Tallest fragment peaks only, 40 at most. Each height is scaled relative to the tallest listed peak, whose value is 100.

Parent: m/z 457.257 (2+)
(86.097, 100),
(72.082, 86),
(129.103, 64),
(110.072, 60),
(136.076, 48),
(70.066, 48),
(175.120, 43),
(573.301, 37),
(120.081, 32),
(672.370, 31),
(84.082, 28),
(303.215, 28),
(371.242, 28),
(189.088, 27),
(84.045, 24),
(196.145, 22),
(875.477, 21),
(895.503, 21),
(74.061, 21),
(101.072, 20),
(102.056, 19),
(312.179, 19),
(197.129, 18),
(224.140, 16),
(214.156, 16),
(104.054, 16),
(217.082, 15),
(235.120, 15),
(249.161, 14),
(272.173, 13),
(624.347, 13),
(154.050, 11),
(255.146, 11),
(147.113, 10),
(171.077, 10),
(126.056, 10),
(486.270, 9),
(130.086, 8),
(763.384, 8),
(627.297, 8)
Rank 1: QLVSDVPR (prob. 99%)
Formula: C39H68N12O13 | Share of listed intensity explained: 48% | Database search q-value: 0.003 | Protein match: asparagine synthase (glutamine-hydrolyzing) (asnO5, A0ABY3ZD70) | Residues: 252-259 | Taxon: Streptomyces rimosus | Measured neutral mass: 912.499 Da | Order not shown by the fragments: Q1-L2
Ion assignments:
  86.097 imm. L/I
  72.082 imm. V
  70.066 imm. P
  175.120 y1+
  573.301 y5+
  672.370 y6+
  371.242 y3+
  84.045 imm. Q-NH3
  101.072 a1+
  197.129 internal VP
  224.140 b2-H2O+
  214.156 a2+
  272.173 y2+
  255.146 y2-NH3+
  486.270 y4+

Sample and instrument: Sample: Streptomyces rimosus subsp. rimosus. Sample conditions: material: cells. The digest was prepared with trypsin. Mass spectrometer used: Q Exactive HF. Fragment peaks have been charge-reduced to 1+ wherever their charge could be determined.